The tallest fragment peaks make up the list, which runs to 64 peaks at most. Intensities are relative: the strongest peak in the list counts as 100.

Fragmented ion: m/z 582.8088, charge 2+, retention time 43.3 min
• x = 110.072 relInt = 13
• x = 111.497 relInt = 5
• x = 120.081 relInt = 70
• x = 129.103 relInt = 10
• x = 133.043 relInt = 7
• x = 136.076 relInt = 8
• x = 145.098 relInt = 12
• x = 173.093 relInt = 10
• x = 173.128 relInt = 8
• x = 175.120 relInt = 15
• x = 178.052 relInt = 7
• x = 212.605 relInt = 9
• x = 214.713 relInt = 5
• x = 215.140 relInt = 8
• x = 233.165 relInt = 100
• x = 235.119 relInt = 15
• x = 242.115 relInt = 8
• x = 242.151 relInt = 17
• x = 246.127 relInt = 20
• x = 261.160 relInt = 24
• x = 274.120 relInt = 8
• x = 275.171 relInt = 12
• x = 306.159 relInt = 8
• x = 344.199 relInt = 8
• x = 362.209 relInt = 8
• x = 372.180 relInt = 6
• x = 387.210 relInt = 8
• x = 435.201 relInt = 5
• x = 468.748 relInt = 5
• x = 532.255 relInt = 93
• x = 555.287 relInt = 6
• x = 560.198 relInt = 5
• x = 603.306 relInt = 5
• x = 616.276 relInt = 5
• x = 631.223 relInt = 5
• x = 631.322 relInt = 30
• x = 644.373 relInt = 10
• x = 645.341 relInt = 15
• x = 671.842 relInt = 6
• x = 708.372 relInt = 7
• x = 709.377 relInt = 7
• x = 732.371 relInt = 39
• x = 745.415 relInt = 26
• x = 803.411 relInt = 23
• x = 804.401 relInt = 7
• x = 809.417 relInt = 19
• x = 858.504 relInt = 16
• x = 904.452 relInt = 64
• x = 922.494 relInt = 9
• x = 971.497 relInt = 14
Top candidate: FITASLPC[Propionamide]NK
Confidence: 50%
Next best: none in contention
Fragment annotation:
120.081 imm F
129.103 y1-H2O
145.098 int TA-CO
173.093 int TA
215.140 int IT
233.165 a2
261.160 b2
344.199 b3-H2O
362.209 b3
435.201 y3
532.255 y4
645.341 y5
732.371 y6
803.411 y7
904.452 b8

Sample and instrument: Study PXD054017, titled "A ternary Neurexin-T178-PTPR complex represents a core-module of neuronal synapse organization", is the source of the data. The study covers Mus musculus and Rattus norvegicus. Protein cleavage by trypsin.